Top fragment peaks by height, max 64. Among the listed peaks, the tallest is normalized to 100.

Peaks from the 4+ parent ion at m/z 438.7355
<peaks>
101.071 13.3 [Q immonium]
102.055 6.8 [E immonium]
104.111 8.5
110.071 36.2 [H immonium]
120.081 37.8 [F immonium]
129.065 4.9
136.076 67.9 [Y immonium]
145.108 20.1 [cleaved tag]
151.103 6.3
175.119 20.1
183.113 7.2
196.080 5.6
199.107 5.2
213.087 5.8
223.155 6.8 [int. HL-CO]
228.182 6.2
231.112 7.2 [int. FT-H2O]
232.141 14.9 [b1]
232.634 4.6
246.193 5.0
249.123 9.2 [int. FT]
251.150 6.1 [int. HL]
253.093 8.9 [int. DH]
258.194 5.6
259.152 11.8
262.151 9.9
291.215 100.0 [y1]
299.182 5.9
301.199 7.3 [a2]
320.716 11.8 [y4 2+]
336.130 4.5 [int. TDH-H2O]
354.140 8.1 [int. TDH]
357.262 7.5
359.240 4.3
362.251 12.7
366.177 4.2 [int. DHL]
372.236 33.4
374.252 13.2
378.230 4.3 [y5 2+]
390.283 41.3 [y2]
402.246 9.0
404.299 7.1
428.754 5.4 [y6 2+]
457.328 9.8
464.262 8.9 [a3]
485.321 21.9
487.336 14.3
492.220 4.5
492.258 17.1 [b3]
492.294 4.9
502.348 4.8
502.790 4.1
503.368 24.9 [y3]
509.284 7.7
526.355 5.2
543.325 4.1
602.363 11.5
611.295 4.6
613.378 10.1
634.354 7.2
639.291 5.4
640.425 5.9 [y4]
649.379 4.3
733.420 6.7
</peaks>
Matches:
1) [iTRAQ4plex]-SPYQEFTDHLVK[iTRAQ4plex]: 99%
Modified residues: an iTRAQ 4-plex tag on the N-terminus and an iTRAQ 4-plex tag on K12; Precursor neutral mass: 1750.913 Da; Residues the ladder does not order: P2-Y3, Q4-F6

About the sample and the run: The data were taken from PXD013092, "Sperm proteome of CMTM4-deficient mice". The material is from Mus musculus. Sample details: material: sperm; itraq mix: Cmtm4 knockout and wild type. Proteins were proteolysed with trypsin. These spectra were measured on Q Exactive.